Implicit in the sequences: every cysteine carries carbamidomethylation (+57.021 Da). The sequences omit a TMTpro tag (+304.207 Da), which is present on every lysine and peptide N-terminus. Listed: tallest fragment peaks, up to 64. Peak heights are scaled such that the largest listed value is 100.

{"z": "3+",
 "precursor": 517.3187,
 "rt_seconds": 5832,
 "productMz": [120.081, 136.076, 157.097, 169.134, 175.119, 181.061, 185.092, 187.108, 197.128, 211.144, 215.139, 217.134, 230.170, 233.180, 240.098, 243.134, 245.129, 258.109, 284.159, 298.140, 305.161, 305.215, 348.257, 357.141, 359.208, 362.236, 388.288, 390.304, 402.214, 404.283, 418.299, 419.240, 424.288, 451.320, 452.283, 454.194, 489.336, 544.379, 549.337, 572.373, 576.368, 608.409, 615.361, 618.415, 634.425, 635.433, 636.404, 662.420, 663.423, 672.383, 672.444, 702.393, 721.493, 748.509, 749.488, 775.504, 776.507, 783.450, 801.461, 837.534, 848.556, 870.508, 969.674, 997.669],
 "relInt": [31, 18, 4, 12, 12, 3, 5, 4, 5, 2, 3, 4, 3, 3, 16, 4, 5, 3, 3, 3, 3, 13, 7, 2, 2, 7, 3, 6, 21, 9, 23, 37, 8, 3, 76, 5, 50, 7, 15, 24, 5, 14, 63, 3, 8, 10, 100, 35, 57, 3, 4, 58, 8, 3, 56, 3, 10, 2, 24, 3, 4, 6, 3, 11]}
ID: LAFLVSPVPFR (0.99)
Modifications: only the fixed ones | Chemical formula: C70[13C]7H121N15[15N]2O16 | Backbone bonds with an ion: 8 of 10 | Source protein: Sorbin and SH3 domain-containing protein 2 (Sorbs2, O35413) | Position in protein: 791-801
Interpreted peaks: 636.404 = b3; 615.361 = y5; 702.393 = y6; 749.488 = b4; 489.336 = b2; 419.240 = y3; 120.081 = immonium F; 801.461 = y7; 418.299 = b1; 402.214 = y3-NH3; 608.409 = a3; 305.215 = cleaved tag; 175.119 = y1; 169.134 = PV-CO internal; 721.493 = a4; 390.304 = a1; 197.128 = PV internal; 185.092 = SP internal; 245.129 = PF internal; 157.097 = SP-CO internal; 217.134 = PF-CO internal; 187.108 = VS internal; 848.556 = b5; 305.161 = y2-NH3; 284.159 = VSP internal; 783.450 = y7-H2O

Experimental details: The sample analysed here came from Rattus norvegicus. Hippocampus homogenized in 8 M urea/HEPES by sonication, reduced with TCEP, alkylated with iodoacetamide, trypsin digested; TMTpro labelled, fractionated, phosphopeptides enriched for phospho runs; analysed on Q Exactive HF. Conditions of this sample: material: hippocampus; time: aged (70 weeks old at start); tmt mix: ethanol gavage and water gavage rats; fraction: 9. enzyme=trypsin. Spectrometer: Q Exactive HF.